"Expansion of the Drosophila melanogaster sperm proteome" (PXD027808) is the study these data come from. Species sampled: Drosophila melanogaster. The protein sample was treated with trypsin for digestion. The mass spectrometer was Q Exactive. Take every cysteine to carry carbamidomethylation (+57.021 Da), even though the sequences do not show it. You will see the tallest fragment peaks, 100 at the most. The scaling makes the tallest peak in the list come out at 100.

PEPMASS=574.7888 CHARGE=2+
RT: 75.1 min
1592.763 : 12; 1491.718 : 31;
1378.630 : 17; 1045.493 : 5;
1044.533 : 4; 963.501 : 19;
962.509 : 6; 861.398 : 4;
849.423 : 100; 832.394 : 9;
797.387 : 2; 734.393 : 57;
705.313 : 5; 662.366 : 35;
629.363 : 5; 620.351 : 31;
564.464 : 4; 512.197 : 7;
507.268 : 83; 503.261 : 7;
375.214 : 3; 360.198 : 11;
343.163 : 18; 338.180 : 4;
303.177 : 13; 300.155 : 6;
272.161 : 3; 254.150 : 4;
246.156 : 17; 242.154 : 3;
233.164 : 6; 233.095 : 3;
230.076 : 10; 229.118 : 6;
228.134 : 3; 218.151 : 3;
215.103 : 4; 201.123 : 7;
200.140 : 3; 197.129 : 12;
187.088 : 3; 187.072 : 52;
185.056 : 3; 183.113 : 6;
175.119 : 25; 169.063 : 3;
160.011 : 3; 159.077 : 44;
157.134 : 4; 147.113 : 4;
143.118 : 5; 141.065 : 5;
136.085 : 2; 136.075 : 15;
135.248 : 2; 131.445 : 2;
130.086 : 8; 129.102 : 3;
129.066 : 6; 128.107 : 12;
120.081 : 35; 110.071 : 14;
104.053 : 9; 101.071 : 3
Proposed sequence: DALDNIFNAR
Est. probability: 99%
Competing matches: none
Modifications: none
Formula: C49H77N15O17
Calculated mass: 1147.5622 Da
Share of listed intensity explained: 63%
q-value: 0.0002
From protein: Male fertility factor kl3 (kl-3, A8Y5B7)
Protein positions: 4398-4407
Species: Drosophila melanogaster
Observed mass: 1147.563 Da
Stretches of unproven order: D1-A2
Peak identities: 120.08 (immonium F) | 159.08 (a2) | 169.06 (b2-H2O) | 175.12 (y1) | 187.07 (b2) | 200.14 (NI-CO internal) | 201.12 (LD-CO internal) | 228.13 (NI internal) | 229.12 (LD internal) | 230.08 (DN internal) | 246.16 (y2) | 272.16 (a3) | 300.16 (b3) | 343.16 (LDN internal) | 360.20 (y3) | 507.27 (y4) | 512.20 (b5-NH3) | 620.35 (y5) | 734.39 (y6) | 832.39 (y7-NH3) | 849.42 (y7) | 962.51 (y8)